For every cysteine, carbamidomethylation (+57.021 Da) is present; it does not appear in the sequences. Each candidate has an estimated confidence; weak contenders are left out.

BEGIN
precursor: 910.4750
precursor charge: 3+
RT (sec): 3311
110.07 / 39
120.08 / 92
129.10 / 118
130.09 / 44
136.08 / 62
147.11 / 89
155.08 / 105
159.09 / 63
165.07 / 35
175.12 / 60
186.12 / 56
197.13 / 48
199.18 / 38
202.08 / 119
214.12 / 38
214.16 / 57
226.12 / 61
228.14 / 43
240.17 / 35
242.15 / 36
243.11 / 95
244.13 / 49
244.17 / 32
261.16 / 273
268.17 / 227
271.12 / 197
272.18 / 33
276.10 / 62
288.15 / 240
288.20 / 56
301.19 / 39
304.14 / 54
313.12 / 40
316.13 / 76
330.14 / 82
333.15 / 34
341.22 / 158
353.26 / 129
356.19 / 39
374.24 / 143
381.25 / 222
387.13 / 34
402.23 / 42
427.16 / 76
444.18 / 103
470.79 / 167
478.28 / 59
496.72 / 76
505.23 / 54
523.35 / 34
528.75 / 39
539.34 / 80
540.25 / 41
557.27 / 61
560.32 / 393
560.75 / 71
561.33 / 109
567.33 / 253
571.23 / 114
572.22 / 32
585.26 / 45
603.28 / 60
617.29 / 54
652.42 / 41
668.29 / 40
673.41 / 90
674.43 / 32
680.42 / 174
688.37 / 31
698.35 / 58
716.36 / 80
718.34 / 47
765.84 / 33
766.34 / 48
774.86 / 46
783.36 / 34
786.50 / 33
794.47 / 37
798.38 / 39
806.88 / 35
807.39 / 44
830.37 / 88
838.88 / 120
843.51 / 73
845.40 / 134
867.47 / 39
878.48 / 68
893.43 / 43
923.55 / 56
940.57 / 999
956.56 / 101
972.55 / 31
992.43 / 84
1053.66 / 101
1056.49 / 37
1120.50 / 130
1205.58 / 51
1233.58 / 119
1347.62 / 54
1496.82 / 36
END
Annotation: 147.11: y1, 261.16: y2, 374.24: y3, 560.32: y4, 673.41: y5, 786.50: y6, 843.51: y7, 940.57: y8, 470.79: y8^2+, 1053.66: y9, 1496.82: y13, 288.15: b2, 716.36: b5, 845.40: b6, 992.43: b7, 496.72: b7^2+, 1120.50: b8, 560.75: b8^2+, 1233.58: b9, 617.29: b9^2+, 1347.62: b10, 774.86: b12^2+, 838.88: b13^2+, 129.10: y1-H2O, 130.09: y1-NH3, 244.13: y2-NH3, 923.55: y8-NH3, 271.12: b2-NH3, 585.26: b4-H2O, 698.35: b5-H2O, 1056.49: b8-CH4SO, 765.84: b12-H2O^2+, 766.34: b12-NH3^2+, 830.37: b13-NH3^2+, 1205.58: a9, 155.08: PG internal, 202.08: NS internal, 214.16: QI-CO internal, 228.14: IN internal, 242.15: QI internal, 243.11: NQ internal, 268.17: IPG internal, 276.10: M(+15.99)Q internal, 316.13: PW(+31.99) internal, 330.14: SNQ internal, 356.19: QIN internal, 381.25: IPGL internal, 444.18: NSNQ internal, 567.33: PGLIW internal, 680.42: PGLIWI internal, 159.09: Imm-W
Possible identities:
1) MRPW(+31.99)LEM(+15.99)QINSNQIPGLIWINK	85%
Modified residues: dioxidation on W4 and oxidation on M7
Calculated monoisotopic mass: 2728.3829 Da
Precursor error: +7.4 ppm
Explained intensity: 70%
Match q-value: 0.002
Protein match: Interferon regulatory factor 1 (IRF1, P10914)
Organism: Homo sapiens
Neutral mass: 2728.403 Da

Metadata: The material is from Homo sapiens. Recorded for this sample: strain: Huh7; material: cells; extract: Flag immunoprecipitate, in-gel trypsin digest. Enzyme: trypsin. For these measurements the instrument was Q Exactive HF-X and fragmentation was done by HCD.